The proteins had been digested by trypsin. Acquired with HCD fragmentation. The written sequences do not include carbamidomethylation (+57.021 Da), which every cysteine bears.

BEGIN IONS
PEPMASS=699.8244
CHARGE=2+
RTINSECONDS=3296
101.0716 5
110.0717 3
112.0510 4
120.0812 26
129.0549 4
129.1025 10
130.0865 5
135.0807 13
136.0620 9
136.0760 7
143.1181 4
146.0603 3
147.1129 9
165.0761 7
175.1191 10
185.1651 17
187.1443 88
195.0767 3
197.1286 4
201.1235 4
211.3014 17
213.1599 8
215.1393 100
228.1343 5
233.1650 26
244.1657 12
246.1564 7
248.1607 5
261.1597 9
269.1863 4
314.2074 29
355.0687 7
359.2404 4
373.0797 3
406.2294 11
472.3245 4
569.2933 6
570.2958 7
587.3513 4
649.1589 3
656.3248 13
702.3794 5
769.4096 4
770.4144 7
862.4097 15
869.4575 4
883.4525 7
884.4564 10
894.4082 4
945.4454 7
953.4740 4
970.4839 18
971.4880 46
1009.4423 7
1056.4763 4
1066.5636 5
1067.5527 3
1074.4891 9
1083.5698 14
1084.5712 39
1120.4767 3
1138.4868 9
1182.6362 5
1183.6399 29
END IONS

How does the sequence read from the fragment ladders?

Precursor record: m/z 699.8244 | charge 2+ | neutral mass 1397.634 Da.

In the y series, reading runs from the C-terminus and begins at water plus a proton (19.018):
y1 175.1191: +156.1013 = R
y2 246.1564: +71.0373 = A
y3 359.2404: +113.0840 = L/I
y4 472.3245: +113.0841 = L/I
y5 587.3513: +115.0268 = D
y6 702.3794: +115.0281 = D
y7 862.4097: +160.0303 = C(+57.02)
y8 1009.4423: +147.0326 = M(+15.99)
y9 1138.4868: +129.0445 = E
Beyond the last y ion, up to the whole peptide (MH+): 260.15 = maybe F + L/I; order not shown

The steps fix {260.15}EM(ox)CDDLLAR, where a mass stands for residues that they leave open. L stands for leucine or isoleucine, which have the same mass.

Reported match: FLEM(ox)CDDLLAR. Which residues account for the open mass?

- FL: calculated 260.152, observed 260.15
The peptide's calculated mass is 1397.632 Da.

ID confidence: firm
Ion assignments:
- 175.1191: y1
- 246.1564: y2
- 359.2404: y3
- 472.3245: y4
- 587.3513: y5
- 702.3794: y6
- 862.4097: y7
- 1009.4423: y8
- 1138.4868: y9
- 261.1597: b2
- 945.4454: y8-CH4SO
- 1074.4891: y9-CH4SO
- 1120.4767: y9-H2O
- 233.1650: a2
- 120.0812: imm. F